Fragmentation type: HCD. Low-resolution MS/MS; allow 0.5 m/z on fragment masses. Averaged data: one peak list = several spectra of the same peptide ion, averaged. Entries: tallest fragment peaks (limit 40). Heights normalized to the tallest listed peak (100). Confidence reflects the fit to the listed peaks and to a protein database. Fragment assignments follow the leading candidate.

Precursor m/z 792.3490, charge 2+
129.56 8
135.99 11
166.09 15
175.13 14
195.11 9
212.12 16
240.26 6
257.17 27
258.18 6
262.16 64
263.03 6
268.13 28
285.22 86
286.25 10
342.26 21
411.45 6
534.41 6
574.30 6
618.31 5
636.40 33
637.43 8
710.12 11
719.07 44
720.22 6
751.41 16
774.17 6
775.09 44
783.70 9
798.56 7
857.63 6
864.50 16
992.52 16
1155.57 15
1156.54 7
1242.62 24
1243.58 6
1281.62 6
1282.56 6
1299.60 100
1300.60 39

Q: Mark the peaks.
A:
* 175.13 = y1
* 262.16 = y2
* 636.40 = y5
* 751.41 = y6
* 864.50 = y7
* 992.52 = y8
* 1155.57 = y9
* 1242.62 = y10
* 1299.60 = y11
* 719.07 = y12^2
* 285.22 = b2
* 342.26 = b3
* 618.31 = y5-H2O
* 1281.62 = y11-H2O
* 1282.56 = y11-NH3
* 710.12 = y12-H2O^2
* 411.45 = b4-H2O
* 574.30 = b5-H2O
* 257.17 = a2
* 783.70 = p-H2O^2
* 135.99 = imm(Y)
* 637.43 = y5 isotope
* 1156.54 = y9 isotope
* 1243.58 = y10 isotope
* 1300.60 = y11 isotope

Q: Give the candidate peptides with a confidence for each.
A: FHGSYQLDQMDSR [99%]

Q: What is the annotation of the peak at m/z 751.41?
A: That peak, m/z 751.41, is y6: the last 6 residues (DQMDSR), charge 1+.

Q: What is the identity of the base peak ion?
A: mz=1299.60; ion=y11; description=the last 11 residues (GSYQLDQMDSR), charge 1+